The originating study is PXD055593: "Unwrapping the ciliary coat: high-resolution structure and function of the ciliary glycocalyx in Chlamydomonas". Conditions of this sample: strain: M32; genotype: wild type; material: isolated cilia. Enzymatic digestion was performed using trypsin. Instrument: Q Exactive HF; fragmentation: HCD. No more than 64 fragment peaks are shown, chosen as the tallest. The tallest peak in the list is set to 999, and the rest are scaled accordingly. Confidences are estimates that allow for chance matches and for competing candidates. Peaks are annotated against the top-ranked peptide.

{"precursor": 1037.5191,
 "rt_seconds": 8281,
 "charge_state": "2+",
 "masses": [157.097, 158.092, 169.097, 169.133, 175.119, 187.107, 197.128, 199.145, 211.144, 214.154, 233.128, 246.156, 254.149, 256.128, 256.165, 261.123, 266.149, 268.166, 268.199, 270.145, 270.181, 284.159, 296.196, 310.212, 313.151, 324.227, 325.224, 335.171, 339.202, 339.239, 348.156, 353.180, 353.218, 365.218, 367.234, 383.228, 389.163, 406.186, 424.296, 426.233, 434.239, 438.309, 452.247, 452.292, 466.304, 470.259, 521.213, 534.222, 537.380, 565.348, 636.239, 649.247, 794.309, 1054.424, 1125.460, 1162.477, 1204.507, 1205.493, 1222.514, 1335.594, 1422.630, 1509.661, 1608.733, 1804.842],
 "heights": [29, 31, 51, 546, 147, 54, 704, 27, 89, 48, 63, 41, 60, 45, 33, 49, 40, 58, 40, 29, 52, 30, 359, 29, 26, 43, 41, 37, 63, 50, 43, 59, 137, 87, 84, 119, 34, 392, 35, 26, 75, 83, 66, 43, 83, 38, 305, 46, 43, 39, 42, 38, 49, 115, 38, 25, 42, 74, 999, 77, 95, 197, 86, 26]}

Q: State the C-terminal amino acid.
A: Arginine, written R.

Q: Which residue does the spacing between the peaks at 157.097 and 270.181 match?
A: The difference is 113.084, which corresponds to leucine or isoleucine (L/I), residue mass 113.084.

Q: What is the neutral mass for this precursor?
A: 2073.024 Da = 2 × (m/z − 1.00728).

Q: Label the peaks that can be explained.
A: 157.097 b2, 158.092 y1-NH3, 169.097 int PA, 169.133 int PV-CO, 175.119 y1, 187.107 int VS, 197.128 int PV, 199.145 int VV, 211.144 int LP, 233.128 int PY-CO, 246.156 y2, 261.123 int PY, 266.149 int PAP, 268.166 int GLP, 270.181 b3, 296.196 int PVV, 310.212 int LPV, 339.239 a4, 348.156 int PYS, 367.234 b4, 383.228 int PVVS, 389.163 y3-NH3, 406.186 y3, 438.309 a5, 466.304 b5, 470.259 int PVVSS, 521.213 y4, 534.222 int PYSAD, 636.239 y5, 649.247 int PYSADD, 794.309 y7, 1054.424 y9, 1125.460 y10, 1204.507 y11-H2O, 1205.493 y11-NH3, 1222.514 y11, 1335.594 y12, 1422.630 y13, 1509.661 y14, 1608.733 y15, 1804.842 y17

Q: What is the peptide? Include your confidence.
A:
  VGLPVVSSIPAPYSADDC[+57.0215]AR | 0.99

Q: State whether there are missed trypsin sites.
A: No missed cleavages.

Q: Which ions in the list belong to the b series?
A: b2, b3, b4 and b5.

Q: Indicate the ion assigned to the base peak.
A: The annotation at m/z 1222.514 is y11, which stands for the last 11 residues (PAPYSADDCAR), charge 1+.